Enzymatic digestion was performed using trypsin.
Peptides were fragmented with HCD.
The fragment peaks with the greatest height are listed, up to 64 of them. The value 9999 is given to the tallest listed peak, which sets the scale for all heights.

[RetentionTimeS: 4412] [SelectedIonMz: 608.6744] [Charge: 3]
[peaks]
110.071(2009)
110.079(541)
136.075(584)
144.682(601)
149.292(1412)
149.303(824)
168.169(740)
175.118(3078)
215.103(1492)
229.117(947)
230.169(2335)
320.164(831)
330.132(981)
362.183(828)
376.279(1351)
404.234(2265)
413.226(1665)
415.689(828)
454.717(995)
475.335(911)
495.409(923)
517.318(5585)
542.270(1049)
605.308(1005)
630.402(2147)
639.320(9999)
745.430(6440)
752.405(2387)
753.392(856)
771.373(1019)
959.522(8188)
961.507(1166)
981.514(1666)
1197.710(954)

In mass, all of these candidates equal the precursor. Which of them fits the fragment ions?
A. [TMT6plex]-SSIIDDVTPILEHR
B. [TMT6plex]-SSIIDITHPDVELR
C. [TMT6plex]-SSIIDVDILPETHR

Select C ([TMT6plex]-SSIIDVDILPETHR). How many b and y ions does each candidate match? 6 for A, 5 for B and 11 for C.

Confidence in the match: 99%
Peak identities: 110.07 imm. H, 175.12 y1+, 215.10 internal DV, 229.12 internal ID, 230.17 intact tag, 320.16 y5++, 330.13 internal DVD, 404.23 b2+, 413.23 y3+, 517.32 b3+, 542.27 y4+, 630.40 b4+, 639.32 y5+, 745.43 b5+, 752.41 y6+, 959.52 b7+